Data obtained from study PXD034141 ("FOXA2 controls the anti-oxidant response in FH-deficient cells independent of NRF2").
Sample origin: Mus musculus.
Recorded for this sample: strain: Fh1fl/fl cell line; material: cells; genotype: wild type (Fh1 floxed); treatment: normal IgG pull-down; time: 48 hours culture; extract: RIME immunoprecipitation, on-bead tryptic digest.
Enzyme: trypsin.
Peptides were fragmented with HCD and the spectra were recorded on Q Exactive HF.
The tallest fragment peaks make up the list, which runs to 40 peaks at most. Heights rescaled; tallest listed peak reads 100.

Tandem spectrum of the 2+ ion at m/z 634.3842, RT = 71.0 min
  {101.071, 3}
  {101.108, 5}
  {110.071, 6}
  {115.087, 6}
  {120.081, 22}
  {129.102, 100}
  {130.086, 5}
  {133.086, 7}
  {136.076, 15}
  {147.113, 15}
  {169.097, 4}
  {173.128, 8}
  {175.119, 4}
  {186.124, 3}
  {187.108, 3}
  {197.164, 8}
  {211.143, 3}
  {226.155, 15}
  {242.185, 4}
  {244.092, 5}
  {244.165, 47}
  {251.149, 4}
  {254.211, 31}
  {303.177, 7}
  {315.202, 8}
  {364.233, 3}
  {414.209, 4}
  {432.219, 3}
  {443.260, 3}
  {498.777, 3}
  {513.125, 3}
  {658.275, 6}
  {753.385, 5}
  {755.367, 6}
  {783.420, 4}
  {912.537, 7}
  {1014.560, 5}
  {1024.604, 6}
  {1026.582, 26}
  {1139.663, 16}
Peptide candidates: {"KLVN[+0.9840]RLQ[+0.9840]VAPK": 0.90}
Mass error: -9.6 ppm | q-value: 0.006 | Protein: Uncharacterized protein KIAA2013 (Kiaa2013, Q91X21) | Protein's organism: Mus musculus | Precursor neutral mass: 1266.754 Da
Fragment annotation:
147.113,y1
244.165,y2
315.202,y3
1026.582,y9
1139.663,y10
242.185,b2
1024.604,b9
129.102,y1-H2O
130.086,y1-NH3
226.155,y2-H2O
101.108,a1